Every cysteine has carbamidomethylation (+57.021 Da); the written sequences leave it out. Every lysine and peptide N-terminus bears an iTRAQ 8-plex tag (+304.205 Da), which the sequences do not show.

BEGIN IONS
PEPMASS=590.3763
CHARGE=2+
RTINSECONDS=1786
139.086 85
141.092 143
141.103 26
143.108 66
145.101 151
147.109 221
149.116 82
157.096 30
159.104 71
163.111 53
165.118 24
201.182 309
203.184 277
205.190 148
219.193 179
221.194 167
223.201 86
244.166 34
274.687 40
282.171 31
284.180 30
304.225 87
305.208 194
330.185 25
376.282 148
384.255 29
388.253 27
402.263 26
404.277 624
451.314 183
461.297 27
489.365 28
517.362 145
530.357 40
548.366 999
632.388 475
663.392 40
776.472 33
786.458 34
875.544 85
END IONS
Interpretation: VLN(+0.98)FLIR (speculative, 35%); VLN(+0.98)FLLR (speculative, 35%)
The sequence fits with Ile and with Leu.
Peak annotations, assuming the first: 376.28 is a1; 384.26 is y3-NH3; 404.28 is b1; 489.37 is a2; 517.36 is b2; 548.37 is y4; 632.39 is b3; 663.39 is y5; 776.47 is y6

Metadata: Source organism: Capra hircus. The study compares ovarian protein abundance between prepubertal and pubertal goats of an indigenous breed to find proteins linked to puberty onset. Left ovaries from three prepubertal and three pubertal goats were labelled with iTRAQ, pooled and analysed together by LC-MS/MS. Conditions of this sample: strain: Anhui white goat; material: ovary; itraq mix: prepubertal and pubertal ovaries. The protease here was trypsin. Acquisition instrument: Q Exactive HF.